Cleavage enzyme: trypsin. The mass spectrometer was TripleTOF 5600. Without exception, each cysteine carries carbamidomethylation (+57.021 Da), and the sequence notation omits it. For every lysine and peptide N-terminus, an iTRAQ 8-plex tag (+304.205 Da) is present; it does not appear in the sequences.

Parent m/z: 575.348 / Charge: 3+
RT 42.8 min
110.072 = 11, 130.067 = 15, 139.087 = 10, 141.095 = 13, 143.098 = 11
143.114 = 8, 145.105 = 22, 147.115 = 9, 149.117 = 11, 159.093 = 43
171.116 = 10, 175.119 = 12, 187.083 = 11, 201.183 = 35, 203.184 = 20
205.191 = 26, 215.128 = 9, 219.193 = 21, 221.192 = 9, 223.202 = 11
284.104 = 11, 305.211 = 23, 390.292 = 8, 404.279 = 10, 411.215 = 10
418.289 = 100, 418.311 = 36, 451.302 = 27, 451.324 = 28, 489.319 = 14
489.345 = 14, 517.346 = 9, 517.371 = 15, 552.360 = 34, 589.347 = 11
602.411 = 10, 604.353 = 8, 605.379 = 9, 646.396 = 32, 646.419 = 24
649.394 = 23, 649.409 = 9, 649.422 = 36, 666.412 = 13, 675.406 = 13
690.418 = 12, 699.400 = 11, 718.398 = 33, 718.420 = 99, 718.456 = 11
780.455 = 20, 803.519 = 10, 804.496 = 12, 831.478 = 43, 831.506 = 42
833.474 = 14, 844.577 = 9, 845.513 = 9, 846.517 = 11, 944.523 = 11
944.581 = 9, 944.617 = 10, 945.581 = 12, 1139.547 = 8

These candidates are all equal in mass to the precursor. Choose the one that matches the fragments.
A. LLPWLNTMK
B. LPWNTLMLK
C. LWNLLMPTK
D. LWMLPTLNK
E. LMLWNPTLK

Option C. Matched ions (b and y): 2 for A, 2 for B, 8 for C, 2 for D and 2 for E.

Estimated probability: 99%
Fragment annotation:
159.09 imm(W)
305.21 tag ion
418.29 b1
451.32 y1
552.36 y2
649.42 y3
690.42 a3
718.42 b3
780.46 y4
831.51 b4
944.58 b5